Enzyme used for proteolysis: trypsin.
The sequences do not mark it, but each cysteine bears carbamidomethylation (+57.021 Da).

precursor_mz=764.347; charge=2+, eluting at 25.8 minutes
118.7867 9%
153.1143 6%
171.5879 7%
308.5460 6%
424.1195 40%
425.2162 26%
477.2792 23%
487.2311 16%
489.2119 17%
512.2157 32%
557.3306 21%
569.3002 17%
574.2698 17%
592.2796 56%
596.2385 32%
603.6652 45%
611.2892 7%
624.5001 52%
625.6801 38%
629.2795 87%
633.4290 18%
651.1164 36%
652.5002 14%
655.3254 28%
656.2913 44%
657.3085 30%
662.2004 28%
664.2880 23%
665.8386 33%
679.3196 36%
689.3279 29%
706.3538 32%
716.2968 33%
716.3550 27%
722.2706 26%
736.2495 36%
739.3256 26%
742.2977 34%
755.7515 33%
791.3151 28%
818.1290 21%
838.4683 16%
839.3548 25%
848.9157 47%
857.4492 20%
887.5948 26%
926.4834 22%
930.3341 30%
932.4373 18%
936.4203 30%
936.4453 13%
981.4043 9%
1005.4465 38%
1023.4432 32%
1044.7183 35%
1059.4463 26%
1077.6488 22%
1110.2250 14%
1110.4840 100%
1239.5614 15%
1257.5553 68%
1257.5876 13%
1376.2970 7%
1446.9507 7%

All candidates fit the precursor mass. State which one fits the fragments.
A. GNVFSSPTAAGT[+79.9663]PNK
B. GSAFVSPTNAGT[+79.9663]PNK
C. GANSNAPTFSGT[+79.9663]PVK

GNVFSSPTAAGT[+79.9663]PNK, choice A.

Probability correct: 99%
Matched peaks: 487.2311 b5-H2O, 569.3002 y6-H3PO4, 574.2698 b6-H2O, 592.2796 b6, 596.2385 y5, 629.2795 y12(2+), 689.3279 b7, 839.3548 y8, 932.4373 b10, 936.4203 y9, 1005.4465 y10-H2O, 1023.4432 y10, 1110.4840 y11, 1239.5614 y12-H2O, 1257.5553 y12